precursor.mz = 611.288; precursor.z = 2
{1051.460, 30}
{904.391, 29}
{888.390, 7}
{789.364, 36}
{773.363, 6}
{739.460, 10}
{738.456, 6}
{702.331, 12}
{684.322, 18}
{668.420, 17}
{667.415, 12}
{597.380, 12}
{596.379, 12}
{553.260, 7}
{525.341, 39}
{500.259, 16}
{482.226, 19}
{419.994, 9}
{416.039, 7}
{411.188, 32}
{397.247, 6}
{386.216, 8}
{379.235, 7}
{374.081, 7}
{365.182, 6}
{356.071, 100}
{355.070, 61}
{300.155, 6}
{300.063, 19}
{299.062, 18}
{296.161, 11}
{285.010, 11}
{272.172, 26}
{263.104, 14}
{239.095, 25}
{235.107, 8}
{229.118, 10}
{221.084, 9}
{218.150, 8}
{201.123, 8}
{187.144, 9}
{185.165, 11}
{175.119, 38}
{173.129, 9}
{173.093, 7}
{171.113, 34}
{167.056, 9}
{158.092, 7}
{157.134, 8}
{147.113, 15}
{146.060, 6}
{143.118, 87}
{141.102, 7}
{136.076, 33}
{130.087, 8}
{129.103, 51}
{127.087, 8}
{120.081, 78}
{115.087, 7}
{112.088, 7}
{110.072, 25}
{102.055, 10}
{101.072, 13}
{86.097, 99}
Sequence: AVFDSW[Oxidation]NNPR
Reliability: probable
Lower-ranked matches: nothing close
PTMs: oxidation on W6 | Theoretical neutral mass: 1220.5574 Da | Matched intensity: 32% | Cleavages seen: 8 of 9 | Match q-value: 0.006 | Neutral mass: 1220.561 Da | Order not shown by the fragments: A1-V2
Fragment assignments: 112.09 = Imm-R-NH3, 120.08 = Imm-F, 143.12 = a2, 158.09 = y1-NH3, 171.11 = b2, 175.12 = y1, 272.17 = y2, 386.22 = y3, 500.26 = y4, 702.33 = y5, 789.36 = y6, 904.39 = y7, 1051.46 = y8

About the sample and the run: The origin of the sample is Moorella thermoacetica ATCC 39073. Sample details: strain: ATCC 39073; material: spores; treatment: sporulation at 55 °C; medium: meat liver agar; extract: total spore protein extract. The proteins underwent trypsin digestion. The measurements used Exactive Plus as the mass spectrometer and HCD for fragmentation.